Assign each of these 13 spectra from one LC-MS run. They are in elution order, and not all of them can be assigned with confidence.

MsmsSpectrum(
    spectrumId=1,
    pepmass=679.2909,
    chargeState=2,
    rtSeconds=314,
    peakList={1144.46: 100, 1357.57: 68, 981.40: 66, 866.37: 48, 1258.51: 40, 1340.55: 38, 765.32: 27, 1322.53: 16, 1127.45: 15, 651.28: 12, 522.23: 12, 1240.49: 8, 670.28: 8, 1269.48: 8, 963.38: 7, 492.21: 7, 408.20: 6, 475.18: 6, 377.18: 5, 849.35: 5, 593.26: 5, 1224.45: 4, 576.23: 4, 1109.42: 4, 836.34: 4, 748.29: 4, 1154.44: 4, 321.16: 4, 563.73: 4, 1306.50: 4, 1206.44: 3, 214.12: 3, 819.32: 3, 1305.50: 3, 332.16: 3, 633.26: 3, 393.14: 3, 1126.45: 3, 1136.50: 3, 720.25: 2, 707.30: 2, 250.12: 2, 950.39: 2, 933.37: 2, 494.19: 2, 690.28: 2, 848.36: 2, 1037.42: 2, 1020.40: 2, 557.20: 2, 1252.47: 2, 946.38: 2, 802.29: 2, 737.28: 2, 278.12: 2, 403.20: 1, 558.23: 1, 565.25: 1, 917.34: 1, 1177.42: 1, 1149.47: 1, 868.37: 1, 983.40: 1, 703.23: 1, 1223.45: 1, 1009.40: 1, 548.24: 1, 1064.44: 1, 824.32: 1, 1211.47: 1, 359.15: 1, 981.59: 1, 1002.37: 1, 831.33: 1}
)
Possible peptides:
* VNYDTNENSC(+71.04)K	90%
Molecular formula: C54H84N16O23S | Error: +4.2 ppm | Backbone bonds with an ion: 10 of 10 | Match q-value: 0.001
Labelled peaks: 214.12 (b2), 250.12 (int(NY-CO)), 278.12 (int(NY)), 321.16 (y2), 377.18 (b3), 393.14 (int(NYD)), 408.20 (y3), 475.18 (b4-NH3), 492.21 (b4), 494.19 (int(NYDT)), 522.23 (y4), 563.73 (y9-H2O++), 576.23 (b5-NH3), 593.26 (b5), 633.26 (y5-H2O), 651.28 (y5), 670.28 (precursor-H2O++), 690.28 (b6-NH3), 707.30 (b6), 748.29 (y6-NH3), 765.32 (y6), 819.32 (b7-NH3), 836.34 (b7), 848.36 (y7-H2O), 849.35 (y7-NH3), 866.37 (y7), 933.37 (b8-NH3), 950.39 (b8), 981.40 (y8), 1020.40 (b9-NH3), 1037.42 (b9), 1126.45 (y9-H2O), 1144.46 (y9), 1211.47 (b10), 1240.49 (y10-H2O), 1258.51 (y10), 1357.57 (precursor)

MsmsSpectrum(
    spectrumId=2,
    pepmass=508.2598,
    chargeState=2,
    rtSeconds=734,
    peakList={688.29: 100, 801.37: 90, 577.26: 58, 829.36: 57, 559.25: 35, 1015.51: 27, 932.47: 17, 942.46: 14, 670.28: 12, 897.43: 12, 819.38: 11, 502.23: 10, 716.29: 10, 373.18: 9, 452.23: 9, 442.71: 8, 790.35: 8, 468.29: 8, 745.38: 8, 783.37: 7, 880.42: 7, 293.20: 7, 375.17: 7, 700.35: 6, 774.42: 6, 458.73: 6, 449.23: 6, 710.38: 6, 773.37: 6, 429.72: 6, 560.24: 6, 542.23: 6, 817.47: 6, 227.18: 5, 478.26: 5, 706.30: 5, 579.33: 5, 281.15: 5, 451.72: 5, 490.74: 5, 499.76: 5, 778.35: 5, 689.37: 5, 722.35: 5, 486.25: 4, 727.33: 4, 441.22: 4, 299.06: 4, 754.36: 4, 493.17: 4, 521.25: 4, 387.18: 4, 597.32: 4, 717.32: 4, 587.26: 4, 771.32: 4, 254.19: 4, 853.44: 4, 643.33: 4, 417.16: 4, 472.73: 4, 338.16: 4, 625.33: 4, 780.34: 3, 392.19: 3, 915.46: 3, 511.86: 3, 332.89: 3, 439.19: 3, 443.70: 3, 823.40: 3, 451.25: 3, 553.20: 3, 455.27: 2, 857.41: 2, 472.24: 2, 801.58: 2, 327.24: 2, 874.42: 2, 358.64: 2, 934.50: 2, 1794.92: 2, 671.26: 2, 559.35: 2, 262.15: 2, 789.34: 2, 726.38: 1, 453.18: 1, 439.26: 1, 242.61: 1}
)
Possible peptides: unknown

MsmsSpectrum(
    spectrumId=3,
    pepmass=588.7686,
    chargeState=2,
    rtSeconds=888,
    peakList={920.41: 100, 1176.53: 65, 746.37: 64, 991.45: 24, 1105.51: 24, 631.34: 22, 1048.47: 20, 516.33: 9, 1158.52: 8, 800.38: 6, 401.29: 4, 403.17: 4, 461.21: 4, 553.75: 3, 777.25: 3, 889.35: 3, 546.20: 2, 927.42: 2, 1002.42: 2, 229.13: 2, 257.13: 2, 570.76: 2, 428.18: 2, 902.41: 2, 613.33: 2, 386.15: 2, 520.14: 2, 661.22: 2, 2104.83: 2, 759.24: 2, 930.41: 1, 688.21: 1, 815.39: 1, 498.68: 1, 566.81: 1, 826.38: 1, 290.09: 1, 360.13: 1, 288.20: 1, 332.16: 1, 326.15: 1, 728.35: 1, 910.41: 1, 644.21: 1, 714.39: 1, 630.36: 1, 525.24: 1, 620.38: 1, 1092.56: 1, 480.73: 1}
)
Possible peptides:
* AGGAC(+71.04)DDDLIR	75%
* something unlisted	25%
Labelled peaks: 257.13 (b4), 288.20 (y2), 401.29 (y3), 546.20 (b6), 613.33 (y5-H2O), 631.34 (y5), 661.22 (b7), 728.35 (y6-H2O), 746.37 (y6), 889.35 (b9), 902.41 (y7-H2O), 920.41 (y7), 991.45 (y8), 1002.42 (b10), 1048.47 (y9), 1105.51 (y10), 1176.53 (precursor)

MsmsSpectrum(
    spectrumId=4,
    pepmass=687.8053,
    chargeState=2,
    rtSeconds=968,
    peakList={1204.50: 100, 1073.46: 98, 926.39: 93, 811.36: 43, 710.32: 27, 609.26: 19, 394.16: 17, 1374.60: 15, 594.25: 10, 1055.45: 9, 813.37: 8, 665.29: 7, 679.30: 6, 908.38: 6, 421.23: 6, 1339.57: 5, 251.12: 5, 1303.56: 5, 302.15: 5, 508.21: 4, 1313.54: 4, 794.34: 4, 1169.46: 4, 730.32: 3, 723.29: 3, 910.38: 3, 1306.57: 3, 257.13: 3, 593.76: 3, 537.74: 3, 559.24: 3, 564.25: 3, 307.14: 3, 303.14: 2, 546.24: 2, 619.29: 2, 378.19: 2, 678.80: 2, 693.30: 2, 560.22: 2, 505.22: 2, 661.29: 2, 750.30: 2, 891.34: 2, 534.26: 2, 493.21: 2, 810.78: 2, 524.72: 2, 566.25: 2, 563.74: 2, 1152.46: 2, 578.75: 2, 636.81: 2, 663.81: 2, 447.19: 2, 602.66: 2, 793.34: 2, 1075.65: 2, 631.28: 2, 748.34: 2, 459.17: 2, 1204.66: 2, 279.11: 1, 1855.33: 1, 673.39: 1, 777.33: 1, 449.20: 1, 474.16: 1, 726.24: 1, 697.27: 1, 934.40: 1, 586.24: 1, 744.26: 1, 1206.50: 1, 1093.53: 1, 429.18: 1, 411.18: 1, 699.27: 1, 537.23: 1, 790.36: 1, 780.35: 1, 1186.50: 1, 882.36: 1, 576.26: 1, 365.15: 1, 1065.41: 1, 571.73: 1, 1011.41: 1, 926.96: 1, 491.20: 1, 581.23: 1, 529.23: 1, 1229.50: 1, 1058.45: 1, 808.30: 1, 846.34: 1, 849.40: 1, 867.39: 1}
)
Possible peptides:
* AVMFDTTTNSC(+57.02)K	99%
Molecular formula: C56H91N15O21S2 | Error: +0.4 ppm | Backbone bonds with an ion: 9 of 11 | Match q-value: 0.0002 | Cleavage: one end was not made by the enzyme
Labelled peaks: 251.12 (int(MF-CO)), 279.11 (int(MF)), 302.15 (b3), 307.14 (y2), 493.21 (int(VMFD)), 508.21 (y4), 537.23 (y9++), 564.25 (b5), 609.26 (y5), 665.29 (b6), 678.80 (precursor-H2O++), 710.32 (y6), 748.34 (b7-H2O), 793.34 (y7-H2O), 811.36 (y7), 867.39 (b8), 908.38 (y8-H2O), 926.39 (y8), 1055.45 (y9-H2O), 1073.46 (y9), 1204.50 (y10), 1303.56 (y11), 1374.60 (precursor)

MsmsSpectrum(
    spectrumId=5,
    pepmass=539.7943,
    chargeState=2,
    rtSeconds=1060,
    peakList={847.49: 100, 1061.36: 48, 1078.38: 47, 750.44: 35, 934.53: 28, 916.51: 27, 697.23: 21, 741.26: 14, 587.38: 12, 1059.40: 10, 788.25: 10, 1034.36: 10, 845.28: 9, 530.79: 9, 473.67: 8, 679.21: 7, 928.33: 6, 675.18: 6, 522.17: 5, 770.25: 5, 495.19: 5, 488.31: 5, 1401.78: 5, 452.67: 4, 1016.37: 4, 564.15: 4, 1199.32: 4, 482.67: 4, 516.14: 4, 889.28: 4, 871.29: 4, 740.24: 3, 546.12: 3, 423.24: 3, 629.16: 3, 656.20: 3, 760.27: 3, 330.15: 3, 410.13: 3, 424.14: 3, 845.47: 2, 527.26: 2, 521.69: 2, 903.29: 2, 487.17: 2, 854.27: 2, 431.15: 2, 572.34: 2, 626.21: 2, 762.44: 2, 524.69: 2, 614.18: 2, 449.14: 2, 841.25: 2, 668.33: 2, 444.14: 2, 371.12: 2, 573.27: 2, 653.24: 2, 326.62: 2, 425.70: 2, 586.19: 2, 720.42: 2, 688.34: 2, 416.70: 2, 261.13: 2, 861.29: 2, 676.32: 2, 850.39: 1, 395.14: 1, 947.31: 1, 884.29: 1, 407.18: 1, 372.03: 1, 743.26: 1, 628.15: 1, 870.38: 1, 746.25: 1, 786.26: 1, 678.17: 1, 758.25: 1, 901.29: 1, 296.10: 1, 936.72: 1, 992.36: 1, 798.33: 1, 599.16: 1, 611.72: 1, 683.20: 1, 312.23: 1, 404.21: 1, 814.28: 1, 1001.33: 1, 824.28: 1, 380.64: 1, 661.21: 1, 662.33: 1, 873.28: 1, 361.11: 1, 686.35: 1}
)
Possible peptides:
* GSSPYVIVEK	99%
Molecular formula: C49H79N11O16 | Error: +3.2 ppm | Backbone bonds with an ion: 5 of 9 | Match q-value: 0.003 | Cleavage: one end was not made by the enzyme
Labelled peaks: 312.23 (int(VIV)), 488.31 (y4), 530.79 (precursor-H2O++), 572.34 (int(PYVIV)), 573.27 (b6-H2O), 587.38 (y5), 686.35 (b7-H2O), 750.44 (y6), 847.49 (y7), 916.51 (y8-H2O), 934.53 (y8)

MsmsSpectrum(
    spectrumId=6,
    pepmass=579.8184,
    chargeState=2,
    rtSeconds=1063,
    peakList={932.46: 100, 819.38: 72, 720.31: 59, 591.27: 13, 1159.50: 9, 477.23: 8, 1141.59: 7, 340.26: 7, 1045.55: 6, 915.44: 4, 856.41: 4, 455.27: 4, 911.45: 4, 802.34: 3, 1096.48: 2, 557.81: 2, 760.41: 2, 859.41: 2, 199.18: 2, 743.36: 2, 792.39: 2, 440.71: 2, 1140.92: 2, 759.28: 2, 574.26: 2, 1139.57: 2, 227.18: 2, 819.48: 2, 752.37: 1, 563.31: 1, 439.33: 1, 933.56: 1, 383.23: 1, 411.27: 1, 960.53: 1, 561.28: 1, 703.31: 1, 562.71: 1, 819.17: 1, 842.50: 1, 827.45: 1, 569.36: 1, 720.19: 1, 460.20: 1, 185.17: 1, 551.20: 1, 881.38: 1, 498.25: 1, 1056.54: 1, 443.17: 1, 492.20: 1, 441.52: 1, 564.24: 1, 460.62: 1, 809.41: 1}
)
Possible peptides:
* LIIVENC(+71.04)QR	70%
* something unlisted	30%
Labelled peaks: 199.18 (a2), 227.18 (b2), 340.26 (b3), 439.33 (b4), 460.20 (y3-NH3), 477.23 (y3), 591.27 (y4), 720.31 (y5), 802.34 (y6-NH3), 819.38 (y6), 915.44 (y7-NH3), 932.46 (y7), 1045.55 (y8)

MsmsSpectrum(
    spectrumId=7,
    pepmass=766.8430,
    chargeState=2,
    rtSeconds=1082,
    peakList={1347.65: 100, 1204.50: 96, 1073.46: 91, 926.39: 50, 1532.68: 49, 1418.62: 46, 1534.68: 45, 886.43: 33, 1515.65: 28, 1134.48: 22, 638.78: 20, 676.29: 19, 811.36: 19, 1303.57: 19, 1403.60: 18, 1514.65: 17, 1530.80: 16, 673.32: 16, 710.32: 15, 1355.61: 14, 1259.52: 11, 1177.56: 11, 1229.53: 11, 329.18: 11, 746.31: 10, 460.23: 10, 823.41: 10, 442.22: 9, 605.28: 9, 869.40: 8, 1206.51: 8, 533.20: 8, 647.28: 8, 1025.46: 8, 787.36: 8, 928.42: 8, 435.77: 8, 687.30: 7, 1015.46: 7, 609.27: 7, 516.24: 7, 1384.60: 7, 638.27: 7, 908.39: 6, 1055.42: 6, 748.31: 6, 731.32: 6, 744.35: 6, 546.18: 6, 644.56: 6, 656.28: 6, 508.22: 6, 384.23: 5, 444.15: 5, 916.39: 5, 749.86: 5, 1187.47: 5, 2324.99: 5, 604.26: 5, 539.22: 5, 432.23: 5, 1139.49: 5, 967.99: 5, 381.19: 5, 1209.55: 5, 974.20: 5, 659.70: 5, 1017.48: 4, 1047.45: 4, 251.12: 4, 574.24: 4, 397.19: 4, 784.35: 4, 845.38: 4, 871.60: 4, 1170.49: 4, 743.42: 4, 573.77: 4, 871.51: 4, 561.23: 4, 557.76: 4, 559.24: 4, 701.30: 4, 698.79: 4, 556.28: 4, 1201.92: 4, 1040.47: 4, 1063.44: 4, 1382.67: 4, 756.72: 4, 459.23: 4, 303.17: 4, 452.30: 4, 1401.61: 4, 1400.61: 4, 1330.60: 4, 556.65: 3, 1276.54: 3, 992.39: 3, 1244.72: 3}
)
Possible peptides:
* ASAVMFDTTTNSC(+57.02)K	99%
Molecular formula: C62H101N17O24S2 | Error: +4.4 ppm | Backbone bonds with an ion: 10 of 13 | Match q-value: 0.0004 | Cleavage: one end was not made by the enzyme
Labelled peaks: 329.18 (b4), 432.23 (a5), 442.22 (b5-H2O), 460.23 (b5), 508.22 (y4), 609.27 (y5), 710.32 (y6), 731.32 (y13++), 811.36 (y7), 908.39 (y8-H2O), 926.39 (y8), 1025.46 (b10), 1073.46 (y9), 1139.49 (b11), 1187.47 (y10-NH3), 1204.50 (y10), 1303.57 (y11), 1532.68 (precursor)

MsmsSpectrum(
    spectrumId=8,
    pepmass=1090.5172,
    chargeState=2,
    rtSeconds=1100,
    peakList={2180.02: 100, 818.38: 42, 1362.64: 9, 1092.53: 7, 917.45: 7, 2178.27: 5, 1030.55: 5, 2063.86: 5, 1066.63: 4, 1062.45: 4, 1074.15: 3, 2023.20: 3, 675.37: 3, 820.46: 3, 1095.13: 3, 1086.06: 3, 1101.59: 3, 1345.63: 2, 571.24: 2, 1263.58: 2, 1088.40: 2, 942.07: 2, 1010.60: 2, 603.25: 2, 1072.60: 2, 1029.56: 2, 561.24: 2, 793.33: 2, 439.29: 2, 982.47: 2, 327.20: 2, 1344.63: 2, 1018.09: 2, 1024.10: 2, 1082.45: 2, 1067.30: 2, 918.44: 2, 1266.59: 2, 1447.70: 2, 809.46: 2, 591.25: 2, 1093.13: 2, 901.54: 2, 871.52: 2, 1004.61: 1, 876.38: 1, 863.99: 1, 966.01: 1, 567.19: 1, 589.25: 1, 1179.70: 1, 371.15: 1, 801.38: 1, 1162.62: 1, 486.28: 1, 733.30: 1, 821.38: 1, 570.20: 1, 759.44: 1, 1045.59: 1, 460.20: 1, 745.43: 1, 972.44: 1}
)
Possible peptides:
* ESTAAEGSTSSAALVPQTTEN(+0.98)K	50%
* ESTAAEGSTSSAALVPQ(+0.98)TTENK	30%
* something unlisted	20%
Positional isomers that this scan does not fully resolve.
Labelled peaks, assuming the first: 371.15 (b4-H2O), 460.20 (b5), 571.24 (b6-H2O), 589.25 (b6), 733.30 (b8), 801.38 (y7-NH3), 818.38 (y7), 917.45 (y8), 982.47 (y20++), 1030.55 (y9), 1101.59 (y10), 1263.58 (b14), 1344.63 (b15-H2O), 1345.63 (b15-H2O M+1), 1362.64 (b15), 1447.70 (y14), 2180.02 (precursor)

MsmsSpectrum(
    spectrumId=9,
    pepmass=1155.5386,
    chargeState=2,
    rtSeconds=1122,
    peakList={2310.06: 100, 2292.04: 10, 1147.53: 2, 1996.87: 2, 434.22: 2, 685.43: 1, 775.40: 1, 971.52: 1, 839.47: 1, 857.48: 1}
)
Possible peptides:
* LTVTAAQTANSC(+57.02)NSDGNGIADTK picked at isotope +1	35%
* LTVTAAQTANSC(+57.02)N(+0.98)SDGNGIADTK	15%
* something unlisted	50%
The 1 Da shift has two readings: isotope or deamidation.
Labelled peaks, assuming the first: 434.22 (y4), 775.40 (y8), 839.47 (b9-H2O), 857.48 (b9), 971.52 (b10)

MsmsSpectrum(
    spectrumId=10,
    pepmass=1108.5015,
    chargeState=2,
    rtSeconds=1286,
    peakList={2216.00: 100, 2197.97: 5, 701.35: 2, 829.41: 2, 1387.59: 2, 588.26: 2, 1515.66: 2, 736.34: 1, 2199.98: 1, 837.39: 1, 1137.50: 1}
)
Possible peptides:
* SADGSAVIQSYNDATC(+71.04)GTAGTR	35%
* something unlisted	65%
Labelled peaks: 588.26 (b7), 701.35 (b8), 736.34 (y7), 829.41 (b9), 837.39 (y8), 1137.50 (y11), 1387.59 (y13), 1515.66 (y14), 2216.00 (precursor)

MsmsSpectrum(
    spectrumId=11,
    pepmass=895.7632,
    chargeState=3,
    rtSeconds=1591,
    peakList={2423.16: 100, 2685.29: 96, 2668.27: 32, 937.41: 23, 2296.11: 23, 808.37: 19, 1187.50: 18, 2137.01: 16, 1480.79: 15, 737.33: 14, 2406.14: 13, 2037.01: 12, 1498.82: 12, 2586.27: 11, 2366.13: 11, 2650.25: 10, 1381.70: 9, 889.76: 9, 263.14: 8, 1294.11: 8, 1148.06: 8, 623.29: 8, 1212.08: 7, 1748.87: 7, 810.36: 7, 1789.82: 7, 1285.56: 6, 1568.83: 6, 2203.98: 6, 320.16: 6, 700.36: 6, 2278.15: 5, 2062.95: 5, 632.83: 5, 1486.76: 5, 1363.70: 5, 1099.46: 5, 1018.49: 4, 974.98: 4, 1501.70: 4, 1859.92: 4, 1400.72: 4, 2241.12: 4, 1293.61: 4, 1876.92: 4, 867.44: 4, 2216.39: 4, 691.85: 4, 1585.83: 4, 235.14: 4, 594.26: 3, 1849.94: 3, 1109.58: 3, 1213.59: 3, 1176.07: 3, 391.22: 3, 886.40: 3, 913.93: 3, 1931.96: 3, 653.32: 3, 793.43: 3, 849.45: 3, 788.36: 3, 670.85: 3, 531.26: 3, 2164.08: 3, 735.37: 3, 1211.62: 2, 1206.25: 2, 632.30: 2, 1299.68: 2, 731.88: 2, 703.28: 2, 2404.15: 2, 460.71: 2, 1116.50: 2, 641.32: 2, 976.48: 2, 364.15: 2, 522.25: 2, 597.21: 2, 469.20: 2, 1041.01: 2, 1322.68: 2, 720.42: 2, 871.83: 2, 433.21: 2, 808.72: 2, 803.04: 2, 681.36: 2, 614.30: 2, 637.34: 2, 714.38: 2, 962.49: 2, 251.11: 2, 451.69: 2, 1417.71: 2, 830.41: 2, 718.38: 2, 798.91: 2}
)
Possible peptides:
* VYGAGTTPLHLTSTVSYEANTNSC(+71.04)K	70%
* something unlisted	30%
Labelled peaks: 235.14 (a2), 263.14 (b2), 320.16 (b3), 469.20 (y8++), 531.26 (b6-H2O), 594.26 (y10++), 623.29 (y5), 632.30 (b7-H2O), 700.36 (b14++), 737.33 (y6), 788.36 (y14++), 793.43 (b16++), 808.37 (y7), 889.76 (precursor-H2O+++), 937.41 (y8), 974.98 (b19++), 1018.49 (y18++), 1148.06 (y21++), 1187.50 (y10), 1212.08 (y23++), 1293.61 (y24++), 1294.11 (y24++ M+1), 1381.70 (b14-H2O), 1480.79 (b15-H2O), 1585.83 (b16), 1748.87 (b17), 1859.92 (b18-H2O), 2137.01 (y19), 2164.08 (b21), 2366.13 (y22), 2406.14 (y23-NH3), 2423.16 (y23), 2685.29 (precursor)

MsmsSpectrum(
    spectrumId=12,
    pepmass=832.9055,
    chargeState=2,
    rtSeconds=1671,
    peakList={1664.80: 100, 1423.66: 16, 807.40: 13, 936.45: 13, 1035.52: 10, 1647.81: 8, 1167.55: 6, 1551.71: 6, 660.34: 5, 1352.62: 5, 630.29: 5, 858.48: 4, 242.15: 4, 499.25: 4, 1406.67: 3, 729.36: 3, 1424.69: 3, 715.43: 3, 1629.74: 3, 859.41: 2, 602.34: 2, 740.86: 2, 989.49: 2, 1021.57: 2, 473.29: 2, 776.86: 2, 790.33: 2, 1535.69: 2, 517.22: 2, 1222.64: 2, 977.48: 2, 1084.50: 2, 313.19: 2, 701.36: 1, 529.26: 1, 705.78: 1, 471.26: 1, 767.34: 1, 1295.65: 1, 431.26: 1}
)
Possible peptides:
* IQAGEMVEFNN(+0.98)GNIK	90%
* IQAGEMVEFN(+0.98)NGNIK	5%
Positional isomers that this scan does not fully resolve.
Molecular formula: C71H113N19O25S | Error: +5.3 ppm | Backbone bonds with an ion: 9 of 14 | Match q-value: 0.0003
Labelled peaks, assuming the first: 242.15 (b2), 313.19 (b3), 431.26 (y4), 471.26 (a5), 499.25 (b5), 529.26 (y5-NH3), 630.29 (b6), 660.34 (y6), 701.36 (a7), 729.36 (b7), 767.34 (y14-H2O++), 807.40 (y7), 936.45 (y8), 1035.52 (y9), 1352.62 (y12), 1423.66 (y13), 1551.71 (y14), 1664.80 (precursor)

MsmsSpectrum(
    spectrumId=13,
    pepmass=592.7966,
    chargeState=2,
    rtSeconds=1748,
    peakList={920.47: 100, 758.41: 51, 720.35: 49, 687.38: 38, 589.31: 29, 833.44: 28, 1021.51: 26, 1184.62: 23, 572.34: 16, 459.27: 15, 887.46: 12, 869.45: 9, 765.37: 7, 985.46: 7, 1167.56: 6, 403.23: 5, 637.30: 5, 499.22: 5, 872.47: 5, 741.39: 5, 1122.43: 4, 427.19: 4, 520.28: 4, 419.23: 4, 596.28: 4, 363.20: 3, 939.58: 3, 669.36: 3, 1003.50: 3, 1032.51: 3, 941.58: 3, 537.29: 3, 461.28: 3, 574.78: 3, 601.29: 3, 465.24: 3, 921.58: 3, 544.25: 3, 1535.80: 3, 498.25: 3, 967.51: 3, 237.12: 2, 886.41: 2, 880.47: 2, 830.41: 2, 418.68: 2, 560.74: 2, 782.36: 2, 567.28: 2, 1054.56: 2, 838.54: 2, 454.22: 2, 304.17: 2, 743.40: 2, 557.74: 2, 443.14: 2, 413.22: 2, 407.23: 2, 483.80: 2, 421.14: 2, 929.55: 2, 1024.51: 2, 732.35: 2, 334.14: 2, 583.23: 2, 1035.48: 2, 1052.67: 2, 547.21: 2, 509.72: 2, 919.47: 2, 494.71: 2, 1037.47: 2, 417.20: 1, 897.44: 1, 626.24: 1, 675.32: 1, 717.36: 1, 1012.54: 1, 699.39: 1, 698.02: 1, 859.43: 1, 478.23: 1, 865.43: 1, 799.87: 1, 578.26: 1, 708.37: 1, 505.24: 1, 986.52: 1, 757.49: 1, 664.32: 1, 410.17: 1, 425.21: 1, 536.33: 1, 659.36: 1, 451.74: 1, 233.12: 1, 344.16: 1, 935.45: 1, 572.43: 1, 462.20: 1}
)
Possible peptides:
* YTSLMWVER	99%
Molecular formula: C54H81N13O15S | Error: +7.6 ppm | Backbone bonds with an ion: 6 of 8 | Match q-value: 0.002
Labelled peaks: 237.12 (a2), 334.14 (b3-H2O), 403.23 (y3), 417.20 (int(MWV)), 451.74 (y7-H2O++), 465.24 (b4), 578.26 (b5-H2O), 589.31 (y4), 596.28 (b5), 720.35 (y5), 782.36 (b6), 833.44 (y6), 920.47 (y7), 1003.50 (y8-H2O), 1021.51 (y8)

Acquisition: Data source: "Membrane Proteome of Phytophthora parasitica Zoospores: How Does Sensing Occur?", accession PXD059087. Sampled organism(s): Phytophthora nicotianae. Conditions of this sample: material: zoospore cell body membrane fraction; time: zoospore stage; medium: V8 liquid medium, then 2% water agar for 7 days, zoospores released in water; extract: membrane-enriched (Mem-PER), SDS-PAGE gel band in-gel tryptic digest. Proteins were cut into peptides with trypsin. Spectra from timsTOF Pro.